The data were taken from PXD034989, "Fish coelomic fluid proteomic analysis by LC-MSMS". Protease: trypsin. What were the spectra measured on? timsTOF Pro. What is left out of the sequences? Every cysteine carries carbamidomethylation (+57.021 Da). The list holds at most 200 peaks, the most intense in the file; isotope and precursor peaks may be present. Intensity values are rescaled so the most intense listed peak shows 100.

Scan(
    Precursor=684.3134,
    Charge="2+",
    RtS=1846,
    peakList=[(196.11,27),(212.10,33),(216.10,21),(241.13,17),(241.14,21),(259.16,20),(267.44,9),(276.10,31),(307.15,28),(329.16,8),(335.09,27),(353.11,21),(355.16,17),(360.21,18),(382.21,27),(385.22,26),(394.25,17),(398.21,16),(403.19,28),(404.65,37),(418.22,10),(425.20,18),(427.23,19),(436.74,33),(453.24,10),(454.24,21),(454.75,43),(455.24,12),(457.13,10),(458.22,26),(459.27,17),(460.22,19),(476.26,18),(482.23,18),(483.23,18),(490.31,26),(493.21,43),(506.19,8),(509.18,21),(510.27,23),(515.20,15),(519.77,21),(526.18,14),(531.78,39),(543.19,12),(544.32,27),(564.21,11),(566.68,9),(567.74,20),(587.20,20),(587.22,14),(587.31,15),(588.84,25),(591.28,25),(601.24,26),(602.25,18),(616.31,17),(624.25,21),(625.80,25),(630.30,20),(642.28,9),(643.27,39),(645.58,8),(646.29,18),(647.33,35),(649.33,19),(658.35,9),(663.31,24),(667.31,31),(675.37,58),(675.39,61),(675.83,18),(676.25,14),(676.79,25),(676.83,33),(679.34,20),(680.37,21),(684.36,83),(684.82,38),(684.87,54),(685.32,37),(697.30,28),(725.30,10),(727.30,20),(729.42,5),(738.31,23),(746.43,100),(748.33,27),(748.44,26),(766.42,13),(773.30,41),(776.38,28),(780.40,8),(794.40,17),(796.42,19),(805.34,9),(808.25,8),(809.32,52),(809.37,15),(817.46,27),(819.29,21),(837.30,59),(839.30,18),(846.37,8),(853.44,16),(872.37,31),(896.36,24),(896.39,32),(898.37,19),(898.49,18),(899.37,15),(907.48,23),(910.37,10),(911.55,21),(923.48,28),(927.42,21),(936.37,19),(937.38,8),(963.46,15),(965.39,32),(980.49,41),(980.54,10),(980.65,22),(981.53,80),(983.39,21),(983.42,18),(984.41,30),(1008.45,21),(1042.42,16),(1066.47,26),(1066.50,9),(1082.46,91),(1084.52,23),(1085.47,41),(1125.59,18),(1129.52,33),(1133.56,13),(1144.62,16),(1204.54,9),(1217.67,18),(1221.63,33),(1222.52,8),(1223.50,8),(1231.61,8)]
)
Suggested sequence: WVVSSAHCMYK 90%
Modifications: only the fixed ones
Calculated monoisotopic mass: 1366.6162 Da
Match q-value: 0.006
Observed mass: 1366.612 Da
Order not shown by the fragments: S5-A6, M9-K11
Marked peaks: 601.24 [y4], 738.31 [y5], 896.36 [y7], 983.42 [y8], 1082.46 [y9], 591.28 [y10 2+], 385.22 [b3], 927.42 [b8], 965.39 [y8-H2O], 454.24 [b4-H2O], 455.24 [b4-H2O iso1], 602.25 [y4 iso1]